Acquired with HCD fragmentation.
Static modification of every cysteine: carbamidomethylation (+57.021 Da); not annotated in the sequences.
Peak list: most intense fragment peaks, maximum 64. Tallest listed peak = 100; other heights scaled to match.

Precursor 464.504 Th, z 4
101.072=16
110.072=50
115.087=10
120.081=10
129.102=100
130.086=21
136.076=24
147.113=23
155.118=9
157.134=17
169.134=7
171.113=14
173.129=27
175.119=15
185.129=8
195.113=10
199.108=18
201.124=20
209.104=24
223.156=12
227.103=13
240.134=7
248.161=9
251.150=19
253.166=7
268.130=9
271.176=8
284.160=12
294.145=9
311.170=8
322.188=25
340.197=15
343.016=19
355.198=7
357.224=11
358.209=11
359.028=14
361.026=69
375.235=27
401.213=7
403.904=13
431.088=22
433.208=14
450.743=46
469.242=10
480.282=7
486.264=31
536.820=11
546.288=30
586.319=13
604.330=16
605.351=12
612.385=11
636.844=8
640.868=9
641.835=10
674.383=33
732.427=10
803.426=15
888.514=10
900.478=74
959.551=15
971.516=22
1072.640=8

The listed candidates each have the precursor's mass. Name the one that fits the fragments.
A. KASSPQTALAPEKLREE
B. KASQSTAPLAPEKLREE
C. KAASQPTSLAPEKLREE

Option C. A count of matched b and y ions gives 8 for A, 8 for B and 12 for C.

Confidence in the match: almost certain
Fragment annotation: 101.072 = immonium Q; 253.166 = b3-H2O+; 271.176 = b3+; 340.197 = b4-H2O+; 355.198 = PEK internal; 358.209 = b4+; 433.208 = y3+; 450.743 = y7++; 469.242 = b5-NH3+; 486.264 = b5+; 546.288 = y4+; 586.319 = y10++; 636.844 = y11++; 674.383 = y5+; 803.426 = y6+; 900.478 = y7+; 971.516 = y8+